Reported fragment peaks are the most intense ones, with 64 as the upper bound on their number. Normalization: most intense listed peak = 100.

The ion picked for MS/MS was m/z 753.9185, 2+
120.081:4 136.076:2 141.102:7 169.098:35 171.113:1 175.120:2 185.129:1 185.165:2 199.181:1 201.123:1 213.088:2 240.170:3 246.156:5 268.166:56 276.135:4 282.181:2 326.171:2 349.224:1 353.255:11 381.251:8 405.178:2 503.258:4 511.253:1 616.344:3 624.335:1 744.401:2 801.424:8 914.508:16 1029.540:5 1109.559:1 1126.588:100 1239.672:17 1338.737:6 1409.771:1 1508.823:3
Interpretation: PAVLPDLGQIGAEAR, 0.99
Calculated monoisotopic mass: 1505.8202 Da
Error: +1.5 ppm
Intensity explained: 93%
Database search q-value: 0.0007
From protein: GB1/RHD3-type G domain-containing protein (SEY1, A0A8S8ZF01)
Observed mass: 1505.822 Da
Order taken from the database: G11-E13
Assignments: 1126.588 (y11), 268.166 (b3), 169.098 (b2), 1239.672 (y12), 914.508 (y9), 353.255 (a4), 801.424 (y8), 381.251 (b4), 141.102 (a2), 1338.737 (y13), 1029.540 (y10), 246.156 (y2), 503.258 (y5), 616.344 (y6), 240.170 (a3), 744.401 (y7), 213.088 (int PD), 175.120 (y1), 326.171 (int LPD), 511.253 (int PDLGQ), 624.335 (int PDLGQI), 1409.771 (y14), 1109.559 (y11-NH3), 171.113 (int AV)

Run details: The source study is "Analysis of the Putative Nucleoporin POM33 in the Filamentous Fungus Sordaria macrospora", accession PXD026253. This one is from Sordaria macrospora. Sample conditions: material: mycelium; medium: biomalt maize medium (BMM), liquid; time: 3 days growth; extract: anti-TagRFP-T pulldown, in-gel tryptic digest. For digestion, trypsin was used. Measured on Q Exactive HF. Fragment m/z values are singly charged equivalents where a charge could be assigned, and as recorded otherwise.